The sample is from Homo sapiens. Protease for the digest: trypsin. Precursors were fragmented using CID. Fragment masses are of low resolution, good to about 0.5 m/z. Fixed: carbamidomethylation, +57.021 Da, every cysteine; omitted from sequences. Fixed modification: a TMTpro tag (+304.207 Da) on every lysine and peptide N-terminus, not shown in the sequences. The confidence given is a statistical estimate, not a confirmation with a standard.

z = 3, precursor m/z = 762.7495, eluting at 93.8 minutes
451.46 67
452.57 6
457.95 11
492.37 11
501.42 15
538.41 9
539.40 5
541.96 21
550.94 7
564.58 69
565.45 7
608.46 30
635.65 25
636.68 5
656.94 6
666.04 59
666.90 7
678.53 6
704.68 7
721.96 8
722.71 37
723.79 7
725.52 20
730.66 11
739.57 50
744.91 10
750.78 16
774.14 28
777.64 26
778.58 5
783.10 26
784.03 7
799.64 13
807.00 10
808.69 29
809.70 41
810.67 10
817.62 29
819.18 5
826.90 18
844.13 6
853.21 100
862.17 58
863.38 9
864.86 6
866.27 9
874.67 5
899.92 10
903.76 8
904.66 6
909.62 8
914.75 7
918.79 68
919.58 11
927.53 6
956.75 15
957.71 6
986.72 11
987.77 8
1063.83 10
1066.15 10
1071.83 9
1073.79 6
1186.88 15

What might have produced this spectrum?
EMIVHSVDDFSSALK
Match confidence: confident, 99%

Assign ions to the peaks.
[(451.46, "y1"), (452.57, "y1 isotope"), (457.95, "b5++"), (501.42, "b6++"), (541.96, "b7-H2O++"), (550.94, "b7++"), (564.58, "y2"), (608.46, "b8++"), (635.65, "y3"), (636.68, "y3 isotope"), (666.04, "b9++"), (678.53, "b3"), (704.68, "y4-H2O"), (722.71, "y4"), (723.79, "y4 isotope"), (730.66, "b10-H2O++"), (739.57, "b10++"), (774.14, "b11-H2O++"), (777.64, "b4"), (778.58, "b4 isotope"), (783.10, "b11++"), (809.70, "y5"), (810.67, "y5 isotope"), (817.62, "b12-H2O++"), (909.62, "b14-H2O++"), (914.75, "b5"), (918.79, "b14++"), (956.75, "y6"), (957.71, "y6 isotope"), (1071.83, "y7"), (1186.88, "y8")]

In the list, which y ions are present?
y1, y2, y3, y4, y5, y6, y7 and y8.

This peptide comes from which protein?
SCL-interrupting locus protein (STIL, Q15468), residues 137 to 151.

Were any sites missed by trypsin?
None.

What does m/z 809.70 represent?
The annotation at m/z 809.70 is y5, which stands for the last 5 residues (SSALK), charge 1+.